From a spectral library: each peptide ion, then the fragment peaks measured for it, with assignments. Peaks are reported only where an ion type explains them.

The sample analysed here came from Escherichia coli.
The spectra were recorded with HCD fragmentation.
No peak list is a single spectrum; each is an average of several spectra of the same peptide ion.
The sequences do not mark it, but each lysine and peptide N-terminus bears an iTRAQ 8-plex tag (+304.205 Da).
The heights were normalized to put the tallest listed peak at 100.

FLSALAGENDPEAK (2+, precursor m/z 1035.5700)
748.452 <100.0> (y4)
452.279 <75.2> (b1)
451.319 <44.2> (y1)
565.366 <33.7> (b2)
723.435 <32.8> (b4)
836.521 <30.9> (b5)
1322.695 <30.7> (b10)
522.356 <28.4> (y2)
305.211 <27.7> (whole tag)
652.398 <25.0> (b3)
907.558 <24.5> (b6)
424.286 <16.7> (a1)
634.385 <12.7> (b3-18)
705.425 <11.5> (b4-18)
1234.622 <11.0> (y9)
537.369 <10.4> (a2)
1163.582 <9.2> (y8)
227.104 <9.2> (int. PE)
1093.612 <8.6> (b8)
964.568 <7.2> (b7)
1619.827 <6.9> (b13)
199.109 <6.9> (int. PE-28)
1207.649 <5.6> (b9)
298.142 <4.9> (int. PEA)
695.438 <4.8> (a4)
977.522 <4.8> (y6)
1505.774 <3.9> (y12)
1620.809 <3.5> (b13 isotope)
863.471 <3.4> (y5)
624.402 <3.2> (a3)
1305.650 <3.2> (b10-17)
730.435 <2.9> (y4-18)
1418.736 <2.7> (y11)
102.056 <2.3> (imm E)
343.198 <1.7> (int. SALA)
Estimated probability: 0.99

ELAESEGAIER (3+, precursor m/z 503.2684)
434.254 <100.0> (b1)
175.120 <62.5> (y1)
545.306 <60.4> (y5)
102.056 <60.0> (imm E)
547.339 <58.9> (b2)
761.381 <27.1> (y7)
305.210 <14.3> (whole tag)
417.247 <14.0> (y3)
304.163 <13.8> (y2)
674.349 <13.7> (y6)
747.420 <12.0> (b4)
158.093 <11.7> (y1-17)
519.345 <11.3> (a2)
287.135 <10.5> (y2-17)
890.423 <9.9> (y8)
488.284 <8.3> (y4)
406.259 <6.8> (a1)
274.104 <6.5> (int. SEG)
872.415 <6.2> (y8-18)
656.338 <6.1> (y6-18)
816.443 <4.3> (b5-18)
345.140 <4.2> (int. SEGA)
242.150 <3.9> (int. GAI)
961.465 <3.8> (y9)
400.221 <3.3> (y3-17)
Estimated probability: 0.99